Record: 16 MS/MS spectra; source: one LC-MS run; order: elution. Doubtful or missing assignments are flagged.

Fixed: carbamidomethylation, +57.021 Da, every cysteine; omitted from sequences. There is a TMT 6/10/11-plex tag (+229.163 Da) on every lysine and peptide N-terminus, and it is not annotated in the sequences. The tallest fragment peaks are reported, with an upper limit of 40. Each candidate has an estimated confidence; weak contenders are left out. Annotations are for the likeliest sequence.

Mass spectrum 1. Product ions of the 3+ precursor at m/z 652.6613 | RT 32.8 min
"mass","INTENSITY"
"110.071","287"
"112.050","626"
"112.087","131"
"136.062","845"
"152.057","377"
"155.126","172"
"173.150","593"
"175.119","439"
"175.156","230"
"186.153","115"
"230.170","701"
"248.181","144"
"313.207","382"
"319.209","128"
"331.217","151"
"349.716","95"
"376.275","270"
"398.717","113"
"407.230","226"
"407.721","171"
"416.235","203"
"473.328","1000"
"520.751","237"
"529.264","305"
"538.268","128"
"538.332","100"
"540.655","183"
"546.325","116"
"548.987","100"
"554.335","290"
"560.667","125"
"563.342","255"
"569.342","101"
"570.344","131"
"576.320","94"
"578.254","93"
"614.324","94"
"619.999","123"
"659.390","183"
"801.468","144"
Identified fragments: {"376.275": "y1 +K", "473.328": "y2 +P", "659.390": "y4 +GE", "801.468": "y6 +AA", "578.254": "b7++", "349.716": "b4-H3PO4++", "407.230": "b5-H3PO4++", "529.264": "b7-H3PO4++", "619.999": "precursor-H3PO4+++", "112.087": "R-NH3 immonium", "230.170": "tag ion"}
First choice: RRSS(+79.97)DEDAAGEPK (toss-up); alternatively RRS(+79.97)SDEDAAGEPK (long shot)
Positional isomers that this scan does not fully resolve.

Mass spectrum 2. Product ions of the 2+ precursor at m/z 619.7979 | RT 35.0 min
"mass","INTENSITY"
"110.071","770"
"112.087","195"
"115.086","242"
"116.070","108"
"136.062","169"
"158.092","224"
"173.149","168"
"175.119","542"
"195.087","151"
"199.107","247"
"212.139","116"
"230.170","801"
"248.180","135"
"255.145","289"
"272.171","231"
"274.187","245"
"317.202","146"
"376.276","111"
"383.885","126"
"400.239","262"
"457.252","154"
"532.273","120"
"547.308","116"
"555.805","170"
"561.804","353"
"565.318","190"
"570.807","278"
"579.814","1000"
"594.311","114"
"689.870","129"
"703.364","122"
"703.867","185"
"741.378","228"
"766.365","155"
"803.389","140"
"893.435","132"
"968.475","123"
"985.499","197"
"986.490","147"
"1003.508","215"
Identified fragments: {"175.119": "y1 +R", "272.171": "y2 +P", "457.252": "y4 +GQ", "594.311": "y5 +H", "741.378": "y6 +F", "317.202": "b1 +S", "158.092": "y1-NH3", "255.145": "y2-NH3", "400.239": "b2-H3PO4", "547.308": "b3-H3PO4", "570.807": "precursor-H3PO4++", "110.071": "H immonium", "112.087": "R-NH3 immonium", "230.170": "tag ion"}
First choice: ST(+79.97)FHGQPR (very likely)
Elemental formula: C48[13C]4H81N15[15N]O17P; Mass error: +0.4 ppm; Explained intensity: 46%

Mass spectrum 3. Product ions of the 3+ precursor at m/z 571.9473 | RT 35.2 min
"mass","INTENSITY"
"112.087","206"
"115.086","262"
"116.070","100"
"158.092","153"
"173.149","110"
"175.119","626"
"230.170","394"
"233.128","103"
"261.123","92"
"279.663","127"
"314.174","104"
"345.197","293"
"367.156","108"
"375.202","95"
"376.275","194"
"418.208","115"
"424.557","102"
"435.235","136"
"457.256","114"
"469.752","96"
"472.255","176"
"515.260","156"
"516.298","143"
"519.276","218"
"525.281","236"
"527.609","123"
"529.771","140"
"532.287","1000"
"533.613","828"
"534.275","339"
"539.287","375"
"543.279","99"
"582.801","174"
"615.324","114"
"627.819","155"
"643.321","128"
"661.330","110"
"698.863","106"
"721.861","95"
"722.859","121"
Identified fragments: {"175.119": "y1 +R", "435.235": "y3 +PY", "532.287": "y4 +P", "661.330": "y5 +E", "345.197": "b1 +D", "279.663": "b3++ +GR", "158.092": "y1-NH3", "418.208": "y3-NH3", "515.260": "y4-NH3", "643.321": "y5-H2O", "529.771": "y9-H3PO4++", "314.174": "b4-H3PO4++", "539.287": "precursor-H3PO4+++", "233.128": "int(PY-CO)", "261.123": "int(PY)", "112.087": "R-NH3 immonium", "230.170": "tag ion"}
First choice: DGRS(+79.97)ATREPPYR (very likely); alternatively DGRSAT(+79.97)REPPYR (long shot)
Positional isomers that this scan does not fully resolve.
Elemental formula: C66[13C]4H114N22[15N]O25P; Mass error: +0.1 ppm; Explained intensity: 51%

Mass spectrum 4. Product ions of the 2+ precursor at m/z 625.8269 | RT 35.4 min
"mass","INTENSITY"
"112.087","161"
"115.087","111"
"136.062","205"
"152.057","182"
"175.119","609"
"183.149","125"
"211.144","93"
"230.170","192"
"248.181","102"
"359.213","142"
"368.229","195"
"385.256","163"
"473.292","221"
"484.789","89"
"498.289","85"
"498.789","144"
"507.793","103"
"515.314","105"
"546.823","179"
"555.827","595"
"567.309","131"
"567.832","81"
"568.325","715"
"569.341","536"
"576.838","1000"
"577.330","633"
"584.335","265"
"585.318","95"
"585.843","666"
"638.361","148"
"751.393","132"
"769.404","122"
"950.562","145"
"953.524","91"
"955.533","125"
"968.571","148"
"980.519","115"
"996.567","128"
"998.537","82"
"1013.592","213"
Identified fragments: {"175.119": "y1 +R", "385.256": "y3 +PL", "569.341": "y5 +PS", "359.213": "b1 +E", "515.314": "b2 +R", "368.229": "y3-NH3", "638.361": "y6-H3PO4", "498.289": "b2-NH3", "584.335": "b3-H3PO4", "576.838": "precursor-H3PO4++", "112.087": "R-NH3 immonium", "230.170": "tag ion"}
First choice: ERS(+79.97)PSPLR (very likely); alternatively ERSPS(+79.97)PLR (long shot)
Positional isomers that this scan does not fully resolve.
Elemental formula: C47[13C]4H89N15[15N]O18P; Mass error: +0.8 ppm; Explained intensity: 38%

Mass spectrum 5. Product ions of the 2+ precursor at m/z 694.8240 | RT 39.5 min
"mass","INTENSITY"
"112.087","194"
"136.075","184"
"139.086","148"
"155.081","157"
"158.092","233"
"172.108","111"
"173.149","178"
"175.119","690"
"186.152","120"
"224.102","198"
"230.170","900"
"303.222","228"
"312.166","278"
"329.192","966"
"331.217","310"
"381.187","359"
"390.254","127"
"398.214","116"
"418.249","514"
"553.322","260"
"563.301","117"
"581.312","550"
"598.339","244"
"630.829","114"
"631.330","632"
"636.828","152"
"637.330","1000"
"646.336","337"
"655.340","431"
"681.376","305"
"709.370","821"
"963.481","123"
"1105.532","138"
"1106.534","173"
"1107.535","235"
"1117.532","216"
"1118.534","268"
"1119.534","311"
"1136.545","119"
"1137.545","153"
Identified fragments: {"175.119": "y1 +R", "329.192": "y3 +PG", "331.217": "b1 +T", "418.249": "b2 +S", "581.312": "b3 +Y", "709.370": "b4 +Q", "158.092": "y1-NH3", "312.166": "y3-NH3", "398.214": "y4-H3PO4", "563.301": "b3-H2O", "303.222": "a1", "390.254": "a2", "553.322": "a3", "681.376": "a4", "155.081": "int(PG)", "112.087": "R-NH3 immonium", "136.075": "Y immonium", "230.170": "tag ion"}
First choice: TSYQPSS(+79.97)PGR (very likely); alternatively TSYQPS(+79.97)SPGR (long shot)
Positional isomers that this scan does not fully resolve.
Elemental formula: C53[13C]4H91N15[15N]O22P; Mass error: -0.1 ppm; Explained intensity: 55%

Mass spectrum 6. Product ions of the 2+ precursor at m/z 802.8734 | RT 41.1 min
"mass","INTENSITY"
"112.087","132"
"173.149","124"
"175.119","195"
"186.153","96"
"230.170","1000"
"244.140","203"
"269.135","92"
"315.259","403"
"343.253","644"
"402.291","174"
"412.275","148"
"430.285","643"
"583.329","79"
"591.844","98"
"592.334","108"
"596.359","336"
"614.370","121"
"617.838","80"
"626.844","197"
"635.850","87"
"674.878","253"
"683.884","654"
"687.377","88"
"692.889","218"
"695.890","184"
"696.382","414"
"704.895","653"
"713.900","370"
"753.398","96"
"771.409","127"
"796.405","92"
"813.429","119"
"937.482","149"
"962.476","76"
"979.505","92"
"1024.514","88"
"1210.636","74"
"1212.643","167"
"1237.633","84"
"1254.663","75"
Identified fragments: {"175.119": "y1 +R", "343.253": "b1 +L", "430.285": "b2 +S", "244.140": "y2-H3PO4", "813.429": "y7-H3PO4", "412.275": "b2-H2O", "596.359": "b4-H3PO4", "583.329": "b9-H3PO4++", "315.259": "a1", "402.291": "a2", "112.087": "R-NH3 immonium", "230.170": "tag ion"}
First choice: LSPS(+79.97)PTSQRS(+79.97)R (toss-up); alternatively LSPSPTS(+79.97)QRS(+79.97)R (long shot); alternatively LSPSPT(+79.97)SQRS(+79.97)R (long shot)
Positional isomers that this scan does not fully resolve.

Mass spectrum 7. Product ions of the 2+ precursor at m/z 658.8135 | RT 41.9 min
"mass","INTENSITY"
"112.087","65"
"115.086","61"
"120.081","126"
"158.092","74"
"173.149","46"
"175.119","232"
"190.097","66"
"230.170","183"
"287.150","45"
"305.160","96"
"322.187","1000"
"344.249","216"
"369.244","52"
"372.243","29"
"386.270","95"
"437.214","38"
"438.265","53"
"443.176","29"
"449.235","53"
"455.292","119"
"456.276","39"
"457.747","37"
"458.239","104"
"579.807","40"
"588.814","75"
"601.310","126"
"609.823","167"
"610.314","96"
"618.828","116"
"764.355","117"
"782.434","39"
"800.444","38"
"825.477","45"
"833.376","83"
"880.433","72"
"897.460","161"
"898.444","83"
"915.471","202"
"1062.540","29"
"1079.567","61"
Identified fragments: {"175.119": "y1 +R", "322.187": "y2 +F", "437.214": "y3 +D", "764.355": "y6 +PTE", "386.270": "b1 +R", "158.092": "y1-NH3", "305.160": "y2-NH3", "833.376": "y7-H3PO4", "455.292": "b2-H3PO4", "782.434": "b5-H3PO4", "897.460": "b6-H3PO4", "449.235": "b6-H3PO4++", "609.823": "precursor-H3PO4++", "443.176": "int(PTED)", "112.087": "R-NH3 immonium", "120.081": "F immonium", "230.170": "tag ion"}
First choice: RS(+79.97)PTEDFR (very likely)
Elemental formula: C50[13C]4H87N15[15N]O20P; Mass error: -0.0 ppm; Explained intensity: 61%

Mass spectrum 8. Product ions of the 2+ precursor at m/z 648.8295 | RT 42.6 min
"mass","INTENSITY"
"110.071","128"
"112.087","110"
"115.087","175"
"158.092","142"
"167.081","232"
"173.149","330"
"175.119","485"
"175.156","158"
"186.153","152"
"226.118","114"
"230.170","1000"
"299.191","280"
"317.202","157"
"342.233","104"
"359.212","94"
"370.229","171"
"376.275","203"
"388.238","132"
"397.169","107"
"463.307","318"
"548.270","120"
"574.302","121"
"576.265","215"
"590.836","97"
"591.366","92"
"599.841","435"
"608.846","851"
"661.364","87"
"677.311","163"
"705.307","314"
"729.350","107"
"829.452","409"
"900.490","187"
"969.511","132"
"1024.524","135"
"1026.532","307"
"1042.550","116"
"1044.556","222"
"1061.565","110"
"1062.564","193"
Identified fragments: {"175.119": "y1 +R", "661.364": "y6", "829.452": "y8 +PA", "900.490": "y9 +A", "397.169": "b1 +S(+79.97)", "158.092": "y1-NH3", "370.229": "b2-H3PO4", "599.841": "precursor-H3PO4++", "112.087": "R-NH3 immonium", "230.170": "tag ion"}
First choice: S(+79.97)APASQASLR (very likely)
Elemental formula: C48[13C]4H91N15[15N]O20P; Mass error: +0.5 ppm; Explained intensity: 35%

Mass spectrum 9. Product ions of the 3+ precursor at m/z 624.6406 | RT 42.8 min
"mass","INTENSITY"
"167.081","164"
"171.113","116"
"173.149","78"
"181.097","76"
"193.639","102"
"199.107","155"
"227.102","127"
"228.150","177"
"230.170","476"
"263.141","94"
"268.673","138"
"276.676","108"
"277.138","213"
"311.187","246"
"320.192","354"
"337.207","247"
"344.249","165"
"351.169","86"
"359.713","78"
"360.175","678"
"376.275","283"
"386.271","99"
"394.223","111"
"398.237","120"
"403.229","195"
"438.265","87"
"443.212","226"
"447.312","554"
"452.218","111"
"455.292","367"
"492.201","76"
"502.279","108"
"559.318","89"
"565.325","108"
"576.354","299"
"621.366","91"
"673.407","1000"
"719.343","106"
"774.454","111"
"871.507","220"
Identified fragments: {"376.275": "y1 +K", "447.312": "y2 +A", "576.354": "y3 +E", "673.407": "y4 +P", "337.207": "y4++", "774.454": "y5 +T", "871.507": "y6 +P", "386.271": "b1 +R", "193.639": "b1++", "277.138": "b2++ +S(+79.97)", "455.292": "b2-H3PO4", "228.150": "b2-H3PO4++", "276.676": "b3-H3PO4++", "719.343": "b4-H3PO4", "360.175": "b4-H3PO4++", "452.218": "b6-H3PO4++", "492.201": "b6-H2O++", "171.113": "int(PT-CO)", "181.097": "int(PT-H2O)", "199.107": "int(PT)", "227.102": "int(PE)", "230.170": "tag ion"}
First choice: RS(+79.97)PS(+79.97)PSPTPEAK (very likely); alternatively RS(+79.97)PSPS(+79.97)PTPEAK (long shot)
Positional isomers that this scan does not fully resolve.
Elemental formula: C69[13C]8H130N18[15N]2O29P2; Mass error: +0.1 ppm; Explained intensity: 69%

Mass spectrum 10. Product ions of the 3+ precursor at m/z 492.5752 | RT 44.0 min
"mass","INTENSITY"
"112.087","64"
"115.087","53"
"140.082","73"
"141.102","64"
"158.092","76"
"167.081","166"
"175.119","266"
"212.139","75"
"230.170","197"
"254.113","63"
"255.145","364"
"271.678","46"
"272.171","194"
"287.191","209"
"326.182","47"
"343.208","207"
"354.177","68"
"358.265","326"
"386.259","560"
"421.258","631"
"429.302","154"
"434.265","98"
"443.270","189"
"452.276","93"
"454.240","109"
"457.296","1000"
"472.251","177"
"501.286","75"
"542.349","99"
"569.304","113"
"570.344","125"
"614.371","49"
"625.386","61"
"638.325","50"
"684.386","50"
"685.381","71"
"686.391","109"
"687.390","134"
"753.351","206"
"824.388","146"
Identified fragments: {"175.119": "y1 +R", "272.171": "y2 +P", "343.208": "y3 +A", "472.251": "y4 +E", "569.304": "y5 +P", "287.191": "b1 +G", "386.259": "b2 +V", "457.296": "b3 +A", "625.386": "b5 +PA", "158.092": "y1-NH3", "255.145": "y2-NH3", "326.182": "y3-NH3", "454.240": "y4-H2O", "638.325": "y6-H3PO4", "753.351": "y7-H3PO4", "824.388": "y8-H3PO4", "358.265": "a2", "429.302": "a3", "112.087": "R-NH3 immonium", "230.170": "tag ion"}
First choice: GVAPADS(+79.97)PEAPR (near certain)
Elemental formula: C57[13C]4H100N16[15N]O23P; Mass error: +1.2 ppm; Explained intensity: 66%

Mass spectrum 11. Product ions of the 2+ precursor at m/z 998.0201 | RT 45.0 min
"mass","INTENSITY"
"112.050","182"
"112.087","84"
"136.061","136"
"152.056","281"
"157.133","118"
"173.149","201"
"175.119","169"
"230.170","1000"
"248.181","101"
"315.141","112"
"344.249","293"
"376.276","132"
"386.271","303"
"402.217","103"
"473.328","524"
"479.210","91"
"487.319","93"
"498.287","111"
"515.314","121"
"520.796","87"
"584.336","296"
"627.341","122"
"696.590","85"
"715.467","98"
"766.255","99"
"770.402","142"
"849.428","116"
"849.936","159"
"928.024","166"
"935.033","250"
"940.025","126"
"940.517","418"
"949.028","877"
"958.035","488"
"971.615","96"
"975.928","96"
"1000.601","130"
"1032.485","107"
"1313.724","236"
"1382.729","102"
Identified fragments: {"376.276": "y1 +K", "473.328": "y2 +P", "1000.601": "y6", "1313.724": "y9 +PSE", "386.271": "b1 +R", "515.314": "b2 +E", "498.287": "b2-NH3", "584.336": "b3-H3PO4", "487.319": "a2", "949.028": "precursor-H3PO4++", "112.087": "R-NH3 immonium", "230.170": "tag ion"}
First choice: RES(+79.97)PSEERLEPK (near certain)
Elemental formula: C76[13C]8H142N21[15N]2O30P; Mass error: +0.8 ppm; Explained intensity: 46%

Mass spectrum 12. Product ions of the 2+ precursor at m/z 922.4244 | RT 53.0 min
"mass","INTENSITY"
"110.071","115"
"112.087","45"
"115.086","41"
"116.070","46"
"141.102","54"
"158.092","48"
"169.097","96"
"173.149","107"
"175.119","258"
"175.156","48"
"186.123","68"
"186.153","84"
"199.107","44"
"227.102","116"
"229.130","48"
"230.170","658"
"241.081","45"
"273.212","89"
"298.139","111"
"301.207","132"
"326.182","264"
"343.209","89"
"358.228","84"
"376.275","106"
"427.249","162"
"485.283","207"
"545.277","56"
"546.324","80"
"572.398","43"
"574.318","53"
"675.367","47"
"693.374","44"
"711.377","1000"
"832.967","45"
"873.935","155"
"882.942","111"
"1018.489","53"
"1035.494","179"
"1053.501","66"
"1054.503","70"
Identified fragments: {"175.119": "y1 +R", "343.209": "y3 +PA", "485.283": "y5 +AA", "711.377": "y7 +PE", "301.207": "b1 +A", "358.228": "b2 +G", "158.092": "y1-NH3", "229.130": "y2-NH3", "326.182": "y3-NH3", "693.374": "y7-H2O", "1053.501": "y11-H2O", "427.249": "b3-H3PO4", "574.318": "b4-H3PO4", "675.367": "b5-H3PO4", "1035.494": "b9-H3PO4", "273.212": "a1", "141.102": "int(AP-CO)", "169.097": "int(AP)", "199.107": "int(PE-CO)", "227.102": "int(PE)", "298.139": "int(PEA)", "112.087": "R-NH3 immonium", "230.170": "tag ion", "1054.503": "y11-H2O isotope"}
First choice: AGS(+79.97)FTGTSDPEAAPAR (likely); alternatively AGSFTGTS(+79.97)DPEAAPAR (long shot); alternatively AGSFTGT(+79.97)SDPEAAPAR (long shot)
Positional isomers that this scan does not fully resolve.

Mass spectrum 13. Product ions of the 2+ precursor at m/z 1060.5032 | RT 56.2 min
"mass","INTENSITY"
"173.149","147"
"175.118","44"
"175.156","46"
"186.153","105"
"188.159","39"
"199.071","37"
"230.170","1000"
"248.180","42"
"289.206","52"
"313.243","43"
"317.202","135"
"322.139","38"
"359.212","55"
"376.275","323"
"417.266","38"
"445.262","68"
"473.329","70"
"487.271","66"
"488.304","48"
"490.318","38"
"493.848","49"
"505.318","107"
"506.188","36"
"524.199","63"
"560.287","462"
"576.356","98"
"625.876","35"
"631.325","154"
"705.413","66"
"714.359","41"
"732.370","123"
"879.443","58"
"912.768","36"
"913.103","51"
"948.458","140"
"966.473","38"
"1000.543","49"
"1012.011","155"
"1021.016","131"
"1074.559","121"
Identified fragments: {"376.275": "y1 +K", "505.318": "y2 +E", "576.356": "y3 +A", "1074.559": "y8", "317.202": "b1 +S", "445.262": "b2 +Q", "560.287": "b3 +D", "631.325": "b4 +A", "732.370": "b5 +T", "879.443": "b6 +F", "714.359": "b5-H2O", "948.458": "b7-H3PO4", "289.206": "a1", "417.266": "a2", "230.170": "tag ion"}
First choice: SQDATFS(+79.97)PGSEQAEK (near certain)
Elemental formula: C81[13C]8H141N20[15N]2O35P; Mass error: +2.0 ppm; Explained intensity: 66%

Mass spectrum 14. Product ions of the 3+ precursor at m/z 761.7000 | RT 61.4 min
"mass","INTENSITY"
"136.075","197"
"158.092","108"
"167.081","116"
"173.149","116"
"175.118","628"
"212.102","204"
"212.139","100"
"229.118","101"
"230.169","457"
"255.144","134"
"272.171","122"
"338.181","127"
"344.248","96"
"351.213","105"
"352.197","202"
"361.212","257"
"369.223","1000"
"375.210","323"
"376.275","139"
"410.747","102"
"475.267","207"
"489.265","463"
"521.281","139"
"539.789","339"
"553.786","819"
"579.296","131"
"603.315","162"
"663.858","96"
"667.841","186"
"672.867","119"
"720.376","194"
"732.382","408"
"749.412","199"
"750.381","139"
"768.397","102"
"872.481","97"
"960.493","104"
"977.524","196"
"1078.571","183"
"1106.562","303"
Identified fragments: {"175.118": "y1 +R", "272.171": "y2 +P", "369.223": "y3 +P", "768.397": "y7", "749.412": "b4", "375.210": "b4++", "977.524": "b6 +VE", "489.265": "b6++", "1106.562": "b7 +E", "553.786": "b7++", "603.315": "b8++ +V", "667.841": "b9++ +E", "158.092": "y1-NH3", "255.144": "y2-NH3", "351.213": "y3-H2O", "352.197": "y3-NH3", "750.381": "y7-H2O", "732.382": "b4-NH3", "960.493": "b6-NH3", "1078.571": "a7", "212.102": "int(PN)", "229.118": "int(EV)", "230.169": "tag ion"}
First choice: RSFEVEEVET(+79.97)PNSTPPR (toss-up); alternatively RSFEVEEVETPNST(+79.97)PPR (toss-up); alternatively RSFEVEEVETPNS(+79.97)TPPR (long shot)
Positional isomers that this scan does not fully resolve.

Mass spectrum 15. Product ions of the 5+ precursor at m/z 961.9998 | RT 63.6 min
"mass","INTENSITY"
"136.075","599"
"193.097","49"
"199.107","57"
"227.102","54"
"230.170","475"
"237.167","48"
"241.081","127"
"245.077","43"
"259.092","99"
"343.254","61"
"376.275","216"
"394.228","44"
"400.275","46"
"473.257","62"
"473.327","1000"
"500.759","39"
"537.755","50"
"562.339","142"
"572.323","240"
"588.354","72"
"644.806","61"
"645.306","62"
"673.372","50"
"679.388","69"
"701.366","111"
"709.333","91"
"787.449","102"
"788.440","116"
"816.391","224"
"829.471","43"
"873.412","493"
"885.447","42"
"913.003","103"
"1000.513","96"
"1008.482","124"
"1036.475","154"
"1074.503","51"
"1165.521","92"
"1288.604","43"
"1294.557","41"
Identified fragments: {"376.275": "y1 +K", "473.327": "y2 +P", "237.167": "y2++", "588.354": "y3 +D", "1000.513": "y7", "500.759": "y7++", "679.388": "y8++ +K", "343.254": "b1 +L", "400.275": "b2 +G", "572.323": "b4 +GD", "701.366": "b5 +E", "816.391": "b6 +D", "873.412": "b7 +G", "1036.475": "b8 +Y", "1165.521": "b9 +E", "1294.557": "b10 +E", "885.447": "y6-H2O", "673.372": "a5", "1008.482": "a8", "199.107": "int(PE-CO)", "227.102": "int(PE)", "241.081": "int(EE-H2O)", "245.077": "int(DE)", "259.092": "int(EE)", "136.075": "Y immonium", "230.170": "tag ion"}
First choice: LGGDEDGYEEEEDENS(+79.97)RQSEDDDS(+79.97)ETEKPEADDPK (long shot); alternatively LGGDEDGYEEEEDENSRQS(+79.97)EDDDS(+79.97)ETEKPEADDPK (long shot); alternatively LGGDEDGYEEEEDENS(+79.97)RQS(+79.97)EDDDSETEKPEADDPK (long shot); alternatively LGGDEDGYEEEEDENS(+79.97)RQSEDDDSET(+79.97)EKPEADDPK (long shot)
Positional isomers that this scan does not fully resolve.

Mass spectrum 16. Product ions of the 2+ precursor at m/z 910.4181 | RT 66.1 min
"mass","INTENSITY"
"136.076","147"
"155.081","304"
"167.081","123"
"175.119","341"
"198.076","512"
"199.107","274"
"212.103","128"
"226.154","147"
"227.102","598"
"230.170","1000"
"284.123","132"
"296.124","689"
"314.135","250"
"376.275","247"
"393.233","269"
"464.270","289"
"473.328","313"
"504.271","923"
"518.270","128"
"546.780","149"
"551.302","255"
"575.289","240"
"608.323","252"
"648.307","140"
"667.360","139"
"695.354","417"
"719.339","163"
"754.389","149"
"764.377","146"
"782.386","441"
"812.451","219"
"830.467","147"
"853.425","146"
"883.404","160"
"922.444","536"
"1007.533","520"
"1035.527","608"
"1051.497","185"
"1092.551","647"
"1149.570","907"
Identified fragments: {"393.233": "b1 +Y", "464.270": "b2 +A", "551.302": "b3 +S", "608.323": "b4 +G", "695.354": "b5 +S", "782.386": "b6 +S", "853.425": "b7 +A", "764.377": "b6-H2O", "922.444": "b8-H3PO4", "1035.527": "b9-H3PO4", "1092.551": "b10-H3PO4", "1149.570": "b11-H3PO4", "667.360": "a5", "754.389": "a6", "212.103": "int(GGP)", "284.123": "int(GPE)", "296.124": "int(PES-H2O)", "314.135": "int(PES)", "136.076": "Y immonium", "230.170": "tag ion"}
First choice: YASGSSAS(+79.97)LGGPESAVA (near certain)
Elemental formula: C71[13C]4H120N18[15N]O31P; Mass error: -1.3 ppm; Explained intensity: 56%

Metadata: The sample was taken from Homo sapiens. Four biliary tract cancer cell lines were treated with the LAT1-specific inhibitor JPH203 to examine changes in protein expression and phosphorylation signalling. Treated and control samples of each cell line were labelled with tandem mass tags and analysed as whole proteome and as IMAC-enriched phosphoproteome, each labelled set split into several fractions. Sample details: strain: HuCCT1; material: biliary tract cancer cells; extract: IMAC phosphopeptide enrichment. The enzyme used for digestion was trypsin. Spectra from Q Exactive.